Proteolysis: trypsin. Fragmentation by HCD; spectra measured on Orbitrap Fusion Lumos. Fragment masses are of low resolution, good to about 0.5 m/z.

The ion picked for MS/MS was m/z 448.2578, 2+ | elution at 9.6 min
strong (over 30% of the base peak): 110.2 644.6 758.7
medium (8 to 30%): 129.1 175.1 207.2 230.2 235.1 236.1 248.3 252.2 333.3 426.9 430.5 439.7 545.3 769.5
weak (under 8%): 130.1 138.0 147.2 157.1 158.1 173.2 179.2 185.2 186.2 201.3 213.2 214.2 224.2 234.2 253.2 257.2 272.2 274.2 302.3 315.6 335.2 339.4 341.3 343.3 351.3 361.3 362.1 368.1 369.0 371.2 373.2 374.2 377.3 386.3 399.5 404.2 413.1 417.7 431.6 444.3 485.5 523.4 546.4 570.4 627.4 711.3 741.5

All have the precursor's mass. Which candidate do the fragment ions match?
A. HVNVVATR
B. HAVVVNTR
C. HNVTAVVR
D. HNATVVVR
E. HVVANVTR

Which one? C, HNVTAVVR.

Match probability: 99%
Peaks accounted for: 175.1 -> y1, 274.2 -> y2, 373.2 -> y3, 444.3 -> y4, 545.3 -> y5, 644.6 -> y6, 758.7 -> y7, 252.2 -> b2, 351.3 -> b3, 523.4 -> b5, 157.1 -> y1-H2O, 257.2 -> y2-NH3, 741.5 -> y7-NH3, 234.2 -> b2-H2O, 235.1 -> b2-NH3, 333.3 -> b3-H2O, 224.2 -> a2, 439.7 -> precursor-H2O++, 546.4 -> y5 13C